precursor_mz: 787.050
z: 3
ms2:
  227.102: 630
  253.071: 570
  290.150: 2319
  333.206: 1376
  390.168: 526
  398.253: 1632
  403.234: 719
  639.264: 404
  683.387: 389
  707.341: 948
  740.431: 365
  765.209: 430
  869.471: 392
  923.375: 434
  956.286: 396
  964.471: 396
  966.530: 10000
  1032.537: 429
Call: (+43.01)-VFIMDNC(+57.02)EDLIPEYLGFIK
ID confidence: tentative
Other possibilities: none close
Interpreted peaks: 740.431 y6 | 869.471 y7 | 966.530 y8 | 290.150 b2 | 403.234 b3 | 923.375 b7 | 227.102 internal PE | 390.168 internal PEY | 707.341 internal PEYLGF

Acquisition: Sample species: Nematostella vectensis. The study compares proteomes, especially toxin abundances, across life stages of the sea anemone Nematostella vectensis. Unfertilized eggs (4 replicates) were re-run separately from other stages to avoid carry-over of abundant adult toxins, and one adult female sample was re-run for comparability with the earlier dataset. The digest was prepared with trypsin. Acquisition was done on Q Exactive. Processing: isotope clusters collapsed and converted to charge 1; other peaks left as measured.